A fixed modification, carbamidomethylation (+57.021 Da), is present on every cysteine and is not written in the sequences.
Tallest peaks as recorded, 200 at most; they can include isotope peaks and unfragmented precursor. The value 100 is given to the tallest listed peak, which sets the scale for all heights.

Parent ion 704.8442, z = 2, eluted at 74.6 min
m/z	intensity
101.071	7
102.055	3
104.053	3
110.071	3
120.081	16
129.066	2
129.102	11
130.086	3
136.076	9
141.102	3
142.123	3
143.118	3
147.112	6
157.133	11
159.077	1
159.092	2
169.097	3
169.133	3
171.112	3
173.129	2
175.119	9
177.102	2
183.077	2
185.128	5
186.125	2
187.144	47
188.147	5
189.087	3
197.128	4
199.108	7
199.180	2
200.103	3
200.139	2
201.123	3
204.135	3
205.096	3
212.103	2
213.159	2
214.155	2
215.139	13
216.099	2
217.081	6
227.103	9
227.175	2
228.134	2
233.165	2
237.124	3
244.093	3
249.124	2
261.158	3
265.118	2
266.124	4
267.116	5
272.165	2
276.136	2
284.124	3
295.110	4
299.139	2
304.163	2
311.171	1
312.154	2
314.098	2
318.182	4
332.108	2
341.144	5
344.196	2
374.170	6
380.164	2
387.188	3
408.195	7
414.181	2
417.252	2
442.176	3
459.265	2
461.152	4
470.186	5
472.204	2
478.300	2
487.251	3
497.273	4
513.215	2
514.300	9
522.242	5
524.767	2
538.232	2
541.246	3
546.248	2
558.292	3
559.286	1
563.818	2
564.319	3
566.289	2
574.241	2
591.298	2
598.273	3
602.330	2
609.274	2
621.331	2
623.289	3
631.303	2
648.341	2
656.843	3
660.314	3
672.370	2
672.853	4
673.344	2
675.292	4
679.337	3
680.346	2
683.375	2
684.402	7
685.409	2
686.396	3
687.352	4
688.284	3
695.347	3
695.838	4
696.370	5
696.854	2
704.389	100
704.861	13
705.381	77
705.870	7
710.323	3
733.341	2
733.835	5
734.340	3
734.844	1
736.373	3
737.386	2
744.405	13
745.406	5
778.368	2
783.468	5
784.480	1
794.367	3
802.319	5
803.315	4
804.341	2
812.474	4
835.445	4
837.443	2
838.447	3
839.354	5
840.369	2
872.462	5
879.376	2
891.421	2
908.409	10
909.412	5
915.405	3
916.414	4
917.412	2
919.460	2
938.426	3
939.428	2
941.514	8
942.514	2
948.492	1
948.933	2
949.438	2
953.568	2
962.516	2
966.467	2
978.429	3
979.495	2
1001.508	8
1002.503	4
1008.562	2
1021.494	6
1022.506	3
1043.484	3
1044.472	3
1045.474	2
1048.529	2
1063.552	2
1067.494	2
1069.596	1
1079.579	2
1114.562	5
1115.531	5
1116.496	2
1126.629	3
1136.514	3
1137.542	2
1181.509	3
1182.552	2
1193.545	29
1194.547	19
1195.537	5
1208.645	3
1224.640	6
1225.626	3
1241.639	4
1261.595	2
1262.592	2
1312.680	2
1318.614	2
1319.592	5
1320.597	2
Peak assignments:
* 147.112 = y1 +K
* 522.242 = y4 +PMM(ox)
* 623.289 = y5 +T
* 736.373 = y6 +L
* 835.445 = y7 +V
* 1063.552 = y9 +DI
* 217.081 = b2 +SE
* 461.152 = b4 +ED
* 574.241 = b5 +I
* 1115.531 = b10
* 129.102 = y1-H2O
* 130.086 = y1-NH3
* 276.136 = y2-H2O
* 672.370 = y6-CH4SO
* 189.087 = a2
* 695.838 = precursor-H2O++
* 102.055 = imm E
* 104.053 = imm M
Possible identities:
* SEEDIVLTPMM(ox)K 45%
* SEEDIVLTPM(ox)MK 45%
These differ only in where the modification sits.
Neutral mass: 1407.674 Da
Likely interfering peptide: TIGDINDDFIER [z=2] - y1 175.119, b2 215.139, y2 304.163, b4 387.188, y5 679.337, y6 794.367, y7 908.409, y8 1021.494, y9 1136.514, y10 1193.545

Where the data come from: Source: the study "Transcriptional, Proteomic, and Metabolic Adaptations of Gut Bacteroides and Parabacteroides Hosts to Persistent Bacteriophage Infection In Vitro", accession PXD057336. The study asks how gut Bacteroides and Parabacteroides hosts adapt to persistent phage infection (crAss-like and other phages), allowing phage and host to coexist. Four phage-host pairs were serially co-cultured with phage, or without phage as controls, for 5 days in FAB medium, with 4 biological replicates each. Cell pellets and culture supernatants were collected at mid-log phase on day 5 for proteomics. Digest: trypsin. Precursors were fragmented using HCD; instrument: Orbitrap Exploris 480.